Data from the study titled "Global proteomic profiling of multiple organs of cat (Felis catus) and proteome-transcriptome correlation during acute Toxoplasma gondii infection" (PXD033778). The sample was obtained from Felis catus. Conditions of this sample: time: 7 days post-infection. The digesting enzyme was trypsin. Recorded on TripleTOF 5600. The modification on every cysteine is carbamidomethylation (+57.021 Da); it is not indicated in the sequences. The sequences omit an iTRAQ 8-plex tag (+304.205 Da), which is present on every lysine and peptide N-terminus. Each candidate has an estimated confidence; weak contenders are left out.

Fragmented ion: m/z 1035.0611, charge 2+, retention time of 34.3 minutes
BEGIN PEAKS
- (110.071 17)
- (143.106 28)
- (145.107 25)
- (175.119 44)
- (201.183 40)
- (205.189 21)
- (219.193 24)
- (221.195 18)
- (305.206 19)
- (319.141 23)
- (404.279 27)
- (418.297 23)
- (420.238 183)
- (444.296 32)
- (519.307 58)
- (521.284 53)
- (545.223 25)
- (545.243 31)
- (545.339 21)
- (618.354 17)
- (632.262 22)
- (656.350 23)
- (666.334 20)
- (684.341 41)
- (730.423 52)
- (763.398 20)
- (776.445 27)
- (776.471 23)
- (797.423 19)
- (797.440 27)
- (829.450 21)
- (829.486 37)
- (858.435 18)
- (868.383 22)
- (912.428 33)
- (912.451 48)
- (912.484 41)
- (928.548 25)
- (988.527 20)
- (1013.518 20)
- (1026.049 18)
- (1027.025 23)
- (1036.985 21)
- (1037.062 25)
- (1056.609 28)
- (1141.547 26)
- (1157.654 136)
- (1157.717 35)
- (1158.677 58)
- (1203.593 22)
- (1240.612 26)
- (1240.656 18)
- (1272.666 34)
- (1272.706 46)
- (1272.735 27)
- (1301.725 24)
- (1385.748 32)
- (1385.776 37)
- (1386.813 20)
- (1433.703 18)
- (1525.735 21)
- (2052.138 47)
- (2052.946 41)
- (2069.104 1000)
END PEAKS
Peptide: DTYLDTQVVGQTGVIR (prob. 0.99)
Calculated monoisotopic mass: 2068.1107 Da | Mass error: -1.5 ppm | Share of listed intensity explained: 63% | Order not shown by the fragments: G10-Q11, G13-I15
Matched peaks:
mz,ion
175.12,y1
444.30,y4
545.34,y5
730.42,y7
829.49,y8
928.55,y9
1056.61,y10
1157.65,y11
1272.71,y12
1385.78,y13
420.24,b1
521.28,b2
684.34,b3
797.44,b4
912.45,b5
1013.52,b6
1141.55,b7
1240.66,b8
666.33,b3-H2O
656.35,a3
1026.05,precursor-H2O^2
2069.10,precursor